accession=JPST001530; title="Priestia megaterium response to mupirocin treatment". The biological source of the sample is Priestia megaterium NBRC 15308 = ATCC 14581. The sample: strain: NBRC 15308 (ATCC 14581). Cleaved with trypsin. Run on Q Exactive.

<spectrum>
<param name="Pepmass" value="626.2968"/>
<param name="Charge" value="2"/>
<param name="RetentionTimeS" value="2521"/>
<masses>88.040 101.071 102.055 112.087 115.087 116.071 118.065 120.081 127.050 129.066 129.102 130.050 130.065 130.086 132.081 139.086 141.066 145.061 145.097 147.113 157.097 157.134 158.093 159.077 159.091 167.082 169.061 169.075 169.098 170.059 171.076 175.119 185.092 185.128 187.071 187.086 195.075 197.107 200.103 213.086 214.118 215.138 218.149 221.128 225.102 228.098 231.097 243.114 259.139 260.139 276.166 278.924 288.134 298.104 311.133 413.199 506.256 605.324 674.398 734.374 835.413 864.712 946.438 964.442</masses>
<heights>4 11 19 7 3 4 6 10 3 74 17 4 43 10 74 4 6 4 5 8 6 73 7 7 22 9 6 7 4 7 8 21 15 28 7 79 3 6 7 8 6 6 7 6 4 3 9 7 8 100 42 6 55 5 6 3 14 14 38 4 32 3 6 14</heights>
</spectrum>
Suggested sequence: TWETEVTETR 0.99
PTMs: none | Elemental formula: C53H82N14O21 | Calculated mass: 1250.5779 Da | Error: +0.9 ppm | Matched intensity: 33% | Backbone bonds with an ion: 6 of 9 | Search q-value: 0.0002 | Observed mass: 1250.579 Da | Residues the ladder does not order: T1-W2, T4-E5, T7-E8
Peak labels: 175.119 is y1 | 276.166 is y2 | 506.256 is y4 | 605.324 is y5 | 835.413 is y7 | 288.134 is b2 | 158.093 is y1-17 | 259.139 is y2-17 | 946.438 is y8-18 | 260.139 is a2 | 102.055 is Imm-E | 112.087 is Imm-R-17 | 159.091 is Imm-W